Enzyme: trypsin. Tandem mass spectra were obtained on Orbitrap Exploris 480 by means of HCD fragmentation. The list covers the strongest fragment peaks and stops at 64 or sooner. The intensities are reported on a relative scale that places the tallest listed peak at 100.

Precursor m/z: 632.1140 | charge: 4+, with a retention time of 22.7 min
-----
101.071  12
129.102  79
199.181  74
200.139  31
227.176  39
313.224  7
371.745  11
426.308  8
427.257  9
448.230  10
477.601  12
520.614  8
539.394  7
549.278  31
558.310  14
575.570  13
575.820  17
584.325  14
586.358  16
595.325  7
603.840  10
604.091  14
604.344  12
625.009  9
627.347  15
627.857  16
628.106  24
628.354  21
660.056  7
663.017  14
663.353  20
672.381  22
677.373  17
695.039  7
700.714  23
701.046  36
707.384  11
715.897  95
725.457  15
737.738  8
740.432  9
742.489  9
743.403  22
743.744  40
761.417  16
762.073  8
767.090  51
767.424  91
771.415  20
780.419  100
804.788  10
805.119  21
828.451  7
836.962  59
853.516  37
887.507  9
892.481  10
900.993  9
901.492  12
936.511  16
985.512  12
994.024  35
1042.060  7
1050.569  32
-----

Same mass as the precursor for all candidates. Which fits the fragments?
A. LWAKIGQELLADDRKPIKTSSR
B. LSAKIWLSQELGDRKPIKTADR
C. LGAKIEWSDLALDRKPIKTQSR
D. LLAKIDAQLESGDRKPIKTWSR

Option: D; peptide: LLAKIDAQLESGDRKPIKTWSR. Matching the b and y ions to the spectrum gives 1 for A, 1 for B, 1 for C and 26 for D.

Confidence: near certain
Identified fragments: Imm-Q (101.071); a2 (199.181); int. AK (200.139); b2 (227.176); int. LAK (313.224); b4 (426.308); b8^2 (427.257); y3 (448.230); y12^3 (477.601); y13^3 (520.614); b5 (539.394); y4 (549.278); y14^3 (558.310); y20^4 (575.570); y20^4 iso1 (575.820); y9^2 (586.358); y21^4 (603.840); y21^4 iso1 (604.091); y21^4 iso2 (604.344); precursor-NH3^4 (627.857); precursor-NH3^4 iso1 (628.106); precursor-NH3^4 iso2 (628.354); y17^3 (663.017); y17^3 iso1 (663.353); y11^2 (672.381); y5 (677.373); y18^3 (700.714); y18^3 iso1 (701.046); y12-NH3^2 (707.384); y12^2 (715.897); b7 (725.457); y20^3 (767.090); y20^3 iso1 (767.424); y13-H2O^2 (771.415); y13^2 (780.419); y21^3 (804.788); y21^3 iso1 (805.119); y14-NH3^2 (828.451); y14^2 (836.962); b8 (853.516); y7 (887.507); y15-NH3^2 (892.481); y15^2 (900.993); y15^2 iso1 (901.492); y16^2 (936.511); y17-NH3^2 (985.512); y17^2 (994.024); y18-NH3^2 (1042.060); y18^2 (1050.569)